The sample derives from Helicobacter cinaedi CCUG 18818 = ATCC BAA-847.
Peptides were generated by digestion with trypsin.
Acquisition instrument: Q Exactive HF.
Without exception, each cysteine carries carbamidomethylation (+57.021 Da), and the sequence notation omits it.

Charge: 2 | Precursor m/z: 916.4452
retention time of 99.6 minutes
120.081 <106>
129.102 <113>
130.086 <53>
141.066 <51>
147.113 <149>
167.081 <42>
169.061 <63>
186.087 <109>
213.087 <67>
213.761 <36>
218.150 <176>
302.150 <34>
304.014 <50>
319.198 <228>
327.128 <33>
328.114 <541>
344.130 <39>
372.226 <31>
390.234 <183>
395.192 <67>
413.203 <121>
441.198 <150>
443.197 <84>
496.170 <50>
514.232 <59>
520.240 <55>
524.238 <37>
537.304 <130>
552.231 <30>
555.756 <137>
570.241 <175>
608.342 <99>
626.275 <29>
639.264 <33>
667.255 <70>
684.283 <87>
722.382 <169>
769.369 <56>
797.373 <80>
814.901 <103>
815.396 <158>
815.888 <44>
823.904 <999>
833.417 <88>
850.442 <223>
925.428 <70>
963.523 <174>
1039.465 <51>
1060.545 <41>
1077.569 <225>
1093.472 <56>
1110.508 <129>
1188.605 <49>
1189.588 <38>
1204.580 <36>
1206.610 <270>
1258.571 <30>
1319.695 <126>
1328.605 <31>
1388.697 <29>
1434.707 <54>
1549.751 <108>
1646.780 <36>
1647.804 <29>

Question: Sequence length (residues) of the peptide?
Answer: It contains 17 residues.

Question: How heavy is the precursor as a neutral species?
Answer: Result 1830.876 Da; calc: (m/z − 1.00728) × 2.

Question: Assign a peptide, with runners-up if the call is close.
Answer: ANPN[Deamidated]DIENLQNAFATAK
ID confidence: 0.98

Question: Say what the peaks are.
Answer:
| m/z | ion |
|---|---|
| 120.081 | imm. F |
| 129.102 | y1-H2O |
| 130.086 | y1-NH3 |
| 147.113 | y1 |
| 169.061 | b2-NH3 |
| 186.087 | b2 |
| 213.087 | int(PN[Deamidated]) |
| 218.150 | y2 |
| 319.198 | y3 |
| 327.128 | int(NPN[Deamidated]) |
| 328.114 | int(PN[Deamidated]D) |
| 372.226 | y4-H2O |
| 390.234 | y4 |
| 441.198 | int(PN[Deamidated]DI) |
| 496.170 | b5-NH3 |
| 537.304 | y5 |
| 570.241 | int(PN[Deamidated]DIE) |
| 608.342 | y6 |
| 626.275 | b6 |
| 684.283 | int(PN[Deamidated]DIEN) |
| 722.382 | y7 |
| 814.901 | y15-H2O^2+ |
| 815.396 | y15-NH3^2+ |
| 823.904 | y15^2+ |
| 833.417 | y8-NH3 |
| 850.442 | y8 |
| 963.523 | y9 |
| 1060.545 | y10-NH3 |
| 1077.569 | y10 |
| 1093.472 | b10-NH3 |
| 1110.508 | b10 |
| 1188.605 | y11-H2O |
| 1189.588 | y11-NH3 |
| 1206.610 | y11 |
| 1319.695 | y12 |
| 1549.751 | y14 |

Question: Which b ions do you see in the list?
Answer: b2, b6 and b10.

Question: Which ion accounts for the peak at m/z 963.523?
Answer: m/z 963.523 represents y9, namely the last 9 residues (LQNAFATAK), charge 1+.

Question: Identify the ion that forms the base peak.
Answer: What appears at m/z 823.904 is y15^2+, namely the last 15 residues (PNDIENLQNAFATAK), charge 2+.